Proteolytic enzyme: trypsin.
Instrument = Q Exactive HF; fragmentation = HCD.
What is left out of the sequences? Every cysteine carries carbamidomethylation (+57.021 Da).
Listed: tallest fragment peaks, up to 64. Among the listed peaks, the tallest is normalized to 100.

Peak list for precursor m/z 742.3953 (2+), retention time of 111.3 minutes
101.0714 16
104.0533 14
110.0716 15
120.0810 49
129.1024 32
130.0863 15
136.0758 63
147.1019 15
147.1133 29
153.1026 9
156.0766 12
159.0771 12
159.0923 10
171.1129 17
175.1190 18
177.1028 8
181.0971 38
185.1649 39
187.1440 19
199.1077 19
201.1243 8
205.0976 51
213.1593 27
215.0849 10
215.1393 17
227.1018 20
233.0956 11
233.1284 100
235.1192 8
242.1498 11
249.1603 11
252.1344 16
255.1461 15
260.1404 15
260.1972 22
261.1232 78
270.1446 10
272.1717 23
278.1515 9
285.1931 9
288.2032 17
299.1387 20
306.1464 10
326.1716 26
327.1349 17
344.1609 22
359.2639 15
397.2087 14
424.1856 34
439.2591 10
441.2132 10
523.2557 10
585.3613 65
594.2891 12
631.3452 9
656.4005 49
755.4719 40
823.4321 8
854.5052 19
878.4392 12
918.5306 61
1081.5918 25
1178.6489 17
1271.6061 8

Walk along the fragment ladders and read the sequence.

Precursor neutral mass is 1482.776 Da (m/z 742.3953, charge state 2+).

y-ion series, C-terminus onward, starting at 19.018 (water plus a proton):
y1 147.1133: +128.0955 = K
y2 260.1972: +113.0839 = L/I
y3 359.2639: +99.0667 = V
y5 585.3613: +226.0974 = a gap that may be E + P (this step gives no order)
y6 656.4005: +71.0392 = A
y7 755.4719: +99.0714 = V
y8 918.5306: +163.0587 = Y
y9 1081.5918: +163.0612 = Y
y10 1178.6489: +97.0571 = P
MH+ minus the last y ion: 305.13 = an unresolved gap

The b ions, taken from the N-terminus, build up from a proton (1.007):
b2 205.0976: +204.0903 = a gap that may be F + G (this step gives no order)
b3 306.1464: +101.0488 = T

Partial sequence: <204.0903>TPYYVA<226.0974>VLK. L stands for leucine or isoleucine, which have the same mass.

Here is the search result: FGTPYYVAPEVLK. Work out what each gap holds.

Gap 204.0903 -> FG (204.090)
Gap 226.0974 -> PE (226.095)
Whole peptide: calculated 1482.776 Da, measured 1482.776.

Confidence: almost certain
Ion assignments:
585.3613 → y5
136.0758 → immonium Y
918.5306 → y8
205.0976 → b2
656.4005 → y6
120.0810 → immonium F
755.4719 → y7
424.1856 → internal PYY
129.1024 → y1-18
147.1133 → y1
326.1716 → internal PEV
1081.5918 → y9
260.1972 → y2
1178.6489 → y10
130.0863 → y1-17
359.2639 → y3
397.2087 → internal VAPE
594.2891 → internal PYYVA
306.1464 → b3
439.2591 → internal PEVL
523.2557 → internal PYYV
278.1515 → a3
631.3452 → y11-18^2+
177.1028 → a2